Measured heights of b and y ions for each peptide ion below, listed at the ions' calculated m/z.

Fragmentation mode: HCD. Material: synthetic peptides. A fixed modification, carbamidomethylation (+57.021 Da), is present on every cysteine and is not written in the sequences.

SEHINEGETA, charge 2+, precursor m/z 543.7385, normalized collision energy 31
191.103 = 100% = y(2)
217.082 = 3% = b(2)
291.138 = 1% = b(5)^2
354.141 = 56% = b(3)
355.659 = 3% = b(6)^2
384.170 = 7% = b(7)^2
448.691 = 2% = b(8)^2
467.225 = 35% = b(4)
499.215 = 7% = b(9)^2
581.268 = 20% = b(5)
710.310 = 36% = b(6)
767.332 = 38% = b(7)
896.374 = 86% = b(8)
997.422 = 5% = b(9)

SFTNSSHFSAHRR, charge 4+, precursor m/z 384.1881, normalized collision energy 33
175.119 = 58% = y(1)
235.108 = 11% = b(2)
304.163 = 17% = y(7)^3
313.678 = 16% = y(5)^2
333.174 = 2% = y(8)^3
362.185 = 4% = y(9)^3
387.212 = 50% = y(6)^2
455.741 = 39% = y(7)^2
499.257 = 46% = y(8)^2
542.773 = 100% = y(9)^2
599.795 = 64% = y(10)^2
626.348 = 4% = y(5)
650.319 = 16% = y(11)^2
773.417 = 7% = y(6)

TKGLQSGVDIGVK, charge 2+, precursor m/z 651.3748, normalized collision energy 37
147.113 = 49% = y(1)
230.150 = 55% = b(2)
246.181 = 17% = y(2)
287.171 = 21% = b(3)
303.203 = 54% = y(3)
400.255 = 8% = b(4)
416.287 = 100% = y(4)
443.735 = 1% = b(9)^2
528.314 = 5% = b(5)
531.314 = 33% = y(5)
600.851 = 20% = y(12)^2
615.346 = 3% = b(6)
630.382 = 8% = y(6)
672.367 = 2% = b(7)
687.404 = 26% = y(7)
771.436 = 5% = b(8)
774.436 = 55% = y(8)
886.463 = 30% = b(9)
902.494 = 19% = y(9)
999.547 = 2% = b(10)
1015.578 = 10% = y(10)
1056.568 = 9% = b(11)
1072.600 = 73% = y(11)
1155.637 = 2% = b(12)

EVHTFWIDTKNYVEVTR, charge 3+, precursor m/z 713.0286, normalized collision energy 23
366.177 = 23% = b(3)
504.278 = 8% = y(4)
555.301 = 100% = y(9)^2
603.346 = 23% = y(5)
669.357 = 8% = y(11)^2
762.396 = 15% = y(12)^2
835.930 = 15% = y(13)^2
880.452 = 38% = y(7)
886.454 = 62% = y(14)^2
954.984 = 31% = y(15)^2
1028.484 = 31% = b(8)

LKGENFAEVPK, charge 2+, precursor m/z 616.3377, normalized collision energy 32
147.113 = 9% = y(1)
242.186 = 16% = b(2)
244.166 = 100% = y(2)
343.234 = 14% = y(3)
428.250 = 1% = b(4)
472.277 = 4% = y(4)
542.293 = 1% = b(5)
543.314 = 6% = y(5)
559.796 = 47% = y(10)^2
689.362 = 2% = b(6)
690.382 = 5% = y(6)
760.399 = 4% = b(7)
804.425 = 7% = y(7)
889.441 = 14% = b(8)
933.468 = 5% = y(8)
988.510 = 18% = b(9)
990.489 = 75% = y(9)
1118.584 = 1% = y(10)

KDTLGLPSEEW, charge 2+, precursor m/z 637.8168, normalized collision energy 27
205.097 = 52% = y(1)
244.129 = 7% = b(2)
334.140 = 8% = y(2)
345.177 = 2% = b(3)
458.261 = 11% = b(4)
463.182 = 2% = y(3)
471.251 = 2% = b(9)^2
515.282 = 6% = b(5)
535.772 = 2% = b(10)^2
550.214 = 2% = y(4)
628.366 = 100% = b(6)
647.267 = 91% = y(5)
725.419 = 5% = b(7)
760.351 = 4% = y(6)
812.451 = 7% = b(8)
817.373 = 3% = y(7)
930.457 = 1% = y(8)
941.494 = 28% = b(9)
1070.536 = 61% = b(10)